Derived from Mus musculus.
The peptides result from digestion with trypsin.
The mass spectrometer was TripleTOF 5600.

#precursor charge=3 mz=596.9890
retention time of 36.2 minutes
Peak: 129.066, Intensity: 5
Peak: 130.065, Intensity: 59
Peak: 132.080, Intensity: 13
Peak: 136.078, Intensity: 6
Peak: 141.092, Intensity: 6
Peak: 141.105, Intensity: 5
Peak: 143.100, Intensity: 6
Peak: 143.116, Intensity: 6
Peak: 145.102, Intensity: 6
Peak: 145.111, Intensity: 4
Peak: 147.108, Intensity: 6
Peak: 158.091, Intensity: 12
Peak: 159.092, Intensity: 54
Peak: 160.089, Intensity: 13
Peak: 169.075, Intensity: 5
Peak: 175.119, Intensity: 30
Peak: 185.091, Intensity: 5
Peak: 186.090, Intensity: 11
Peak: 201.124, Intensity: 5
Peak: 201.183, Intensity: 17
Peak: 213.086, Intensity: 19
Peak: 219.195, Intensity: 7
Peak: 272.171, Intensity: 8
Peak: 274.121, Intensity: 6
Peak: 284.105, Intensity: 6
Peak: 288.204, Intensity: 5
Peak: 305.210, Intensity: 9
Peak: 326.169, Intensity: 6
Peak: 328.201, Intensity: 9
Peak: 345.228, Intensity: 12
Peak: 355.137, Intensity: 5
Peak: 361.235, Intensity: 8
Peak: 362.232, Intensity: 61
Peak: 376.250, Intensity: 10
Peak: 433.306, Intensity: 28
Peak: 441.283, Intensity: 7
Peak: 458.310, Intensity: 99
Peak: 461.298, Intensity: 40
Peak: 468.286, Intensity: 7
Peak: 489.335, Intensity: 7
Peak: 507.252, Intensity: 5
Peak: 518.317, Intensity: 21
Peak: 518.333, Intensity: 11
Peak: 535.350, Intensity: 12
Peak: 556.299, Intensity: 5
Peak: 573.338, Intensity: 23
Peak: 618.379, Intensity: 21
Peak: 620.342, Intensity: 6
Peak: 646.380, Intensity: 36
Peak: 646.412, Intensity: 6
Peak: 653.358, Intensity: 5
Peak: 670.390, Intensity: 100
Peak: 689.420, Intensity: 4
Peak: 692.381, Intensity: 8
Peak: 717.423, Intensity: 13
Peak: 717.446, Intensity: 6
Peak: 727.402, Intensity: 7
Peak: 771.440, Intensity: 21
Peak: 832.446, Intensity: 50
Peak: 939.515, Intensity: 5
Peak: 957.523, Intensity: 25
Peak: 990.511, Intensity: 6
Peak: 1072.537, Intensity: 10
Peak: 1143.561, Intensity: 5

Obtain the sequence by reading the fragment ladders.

The uncharged mass of the precursor at m/z 596.9890 (3+) is 1787.945 Da.

y series, read from the C-terminus, starting from water plus a proton (19.018):
y1 175.119: +156.101 = R
y2 288.204: +113.085 = L/I
y3 345.228: +57.024 = G
y4 458.310: +113.082 = L/I
y5 573.338: +115.028 = D
y6 670.390: +97.052 = P
y7 771.440: +101.050 = T
y8 957.523: +186.083 = W
y9 1072.537: +115.014 = D
y10 1143.561: +71.024 = A
From the last y ion to the whole peptide (MH+): 645.39 = an unresolved gap

b series, N-terminal residue first, counted from a proton (1.007):
b1 362.232: +361.225 = G with the terminal +304.21
b2 461.298: +99.066 = V
b3 518.317: +57.019 = G
b4 646.380: +128.063 = Q
b5 717.423: +71.043 = A
b6 832.446: +115.023 = D

The sequence assigned to this spectrum is [+304.2054]-GVGQADWTPDLGLR, and its computed mass is 1787.947 Da. These steps cannot tell L from I.

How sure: 0.99
Interpreted peaks:
| m/z | ion |
|---|---|
| 158.09 | y1-NH3+ |
| 159.09 | imm(W) |
| 175.12 | y1+ |
| 185.09 | int. PD-CO |
| 213.09 | int. PD |
| 288.20 | y2+ |
| 326.17 | int. PDL |
| 328.20 | y3-NH3+ |
| 345.23 | y3+ |
| 362.23 | b1+ |
| 433.31 | a2+ |
| 441.28 | y4-NH3+ |
| 458.31 | y4+ |
| 461.30 | b2+ |
| 518.32 | b3+ |
| 556.30 | y5-NH3+ |
| 573.34 | y5+ |
| 646.38 | b4+ |
| 653.36 | y6-NH3+ |
| 670.39 | y6+ |
| 717.42 | b5+ |
| 771.44 | y7+ |
| 832.45 | b6+ |
| 939.52 | y8-H2O+ |
| 957.52 | y8+ |
| 1072.54 | y9+ |
| 1143.56 | y10+ |